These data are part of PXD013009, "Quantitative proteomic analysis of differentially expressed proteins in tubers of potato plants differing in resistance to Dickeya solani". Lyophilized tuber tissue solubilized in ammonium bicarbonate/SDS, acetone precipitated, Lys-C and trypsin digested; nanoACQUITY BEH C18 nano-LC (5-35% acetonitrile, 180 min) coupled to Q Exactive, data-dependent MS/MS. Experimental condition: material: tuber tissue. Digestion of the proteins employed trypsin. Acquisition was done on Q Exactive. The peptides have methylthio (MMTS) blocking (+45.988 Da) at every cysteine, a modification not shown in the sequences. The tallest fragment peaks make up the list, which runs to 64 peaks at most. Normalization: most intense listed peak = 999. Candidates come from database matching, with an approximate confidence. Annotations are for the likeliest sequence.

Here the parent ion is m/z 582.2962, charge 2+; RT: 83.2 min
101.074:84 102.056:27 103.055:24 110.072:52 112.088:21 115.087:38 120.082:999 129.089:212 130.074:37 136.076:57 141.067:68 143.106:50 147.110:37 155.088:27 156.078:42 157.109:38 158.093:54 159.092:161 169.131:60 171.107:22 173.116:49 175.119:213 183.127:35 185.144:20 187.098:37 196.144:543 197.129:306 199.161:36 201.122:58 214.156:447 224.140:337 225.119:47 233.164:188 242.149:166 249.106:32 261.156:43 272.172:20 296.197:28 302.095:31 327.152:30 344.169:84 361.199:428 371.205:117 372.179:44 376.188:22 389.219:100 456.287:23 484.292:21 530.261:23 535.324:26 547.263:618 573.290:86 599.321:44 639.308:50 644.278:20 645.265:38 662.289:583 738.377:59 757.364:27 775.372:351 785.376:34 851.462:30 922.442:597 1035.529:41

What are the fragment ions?
120.082,immonium F
547.263,y4
922.442,y7
662.289,y5
214.156,a2
361.199,y2
775.372,y6
224.140,b2-H2O
175.119,y1
242.149,b2
159.092,immonium W
371.205,b3-H2O
389.219,b3
573.290,precursor-H2O++
344.169,y2-NH3
158.093,y1-NH3
599.321,b5-H2O
1035.529,y8
157.109,y1-H2O
645.265,y5-NH3
785.376,b7-H2O
757.364,y6-H2O
102.056,immonium E
376.188,FID internal
484.292,b4-H2O
112.088,immonium R-NH3
644.278,y5-H2O

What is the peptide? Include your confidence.
QLFIDGEWR
Estimated probability: 0.99

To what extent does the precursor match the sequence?
Against the calculated m/z of 582.2958, the error is +0.6 ppm.

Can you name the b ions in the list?
b2 and b3.